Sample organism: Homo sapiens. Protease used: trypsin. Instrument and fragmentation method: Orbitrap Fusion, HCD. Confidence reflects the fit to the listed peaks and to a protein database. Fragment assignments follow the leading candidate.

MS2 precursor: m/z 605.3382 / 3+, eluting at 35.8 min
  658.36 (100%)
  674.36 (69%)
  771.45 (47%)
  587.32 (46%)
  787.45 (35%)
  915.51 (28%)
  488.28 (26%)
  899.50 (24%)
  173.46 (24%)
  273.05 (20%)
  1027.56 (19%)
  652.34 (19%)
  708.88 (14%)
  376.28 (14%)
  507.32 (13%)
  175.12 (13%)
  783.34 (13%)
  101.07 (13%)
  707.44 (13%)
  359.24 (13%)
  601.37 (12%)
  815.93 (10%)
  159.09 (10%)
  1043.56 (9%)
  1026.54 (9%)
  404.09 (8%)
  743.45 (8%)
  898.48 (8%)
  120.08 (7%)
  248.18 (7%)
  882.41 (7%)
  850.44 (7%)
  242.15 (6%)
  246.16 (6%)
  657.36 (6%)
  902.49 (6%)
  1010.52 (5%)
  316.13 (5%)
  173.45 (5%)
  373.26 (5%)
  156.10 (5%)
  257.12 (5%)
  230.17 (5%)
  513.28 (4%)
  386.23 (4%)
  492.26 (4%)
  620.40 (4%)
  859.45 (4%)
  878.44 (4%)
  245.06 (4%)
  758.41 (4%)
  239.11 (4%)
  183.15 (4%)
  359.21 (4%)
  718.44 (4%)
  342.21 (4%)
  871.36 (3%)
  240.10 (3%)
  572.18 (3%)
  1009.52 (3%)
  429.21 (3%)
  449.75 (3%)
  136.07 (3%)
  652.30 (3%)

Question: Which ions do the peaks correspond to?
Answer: 175.12: y1 | 246.16: y2 | 359.24: y3 | 488.28: y4 | 674.36: y5 | 787.45: y6 | 915.51: y7 | 1043.56: y8 | 359.21: b1 | 587.32: b3 | 658.36: b4 | 771.45: b5 | 899.50: b6 | 1027.56: b7 | 342.21: y3-NH3 | 898.48: y7-NH3 | 1026.54: y8-NH3 | 513.28: y8-H2O++ | 743.45: a5 | 242.15: internal-LQ | 257.12: internal-QQ | 316.13: internal-WE | 429.21: internal-IWE | 101.07: imm(Q) | 159.09: imm(W) | 230.17: whole tag

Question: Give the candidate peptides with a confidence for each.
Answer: [TMT6plex]-ELDALQQIWEIAR
Est. probability: 0.99

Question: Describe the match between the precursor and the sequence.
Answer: The error is -0.5 ppm relative to the theoretical m/z of 605.3385.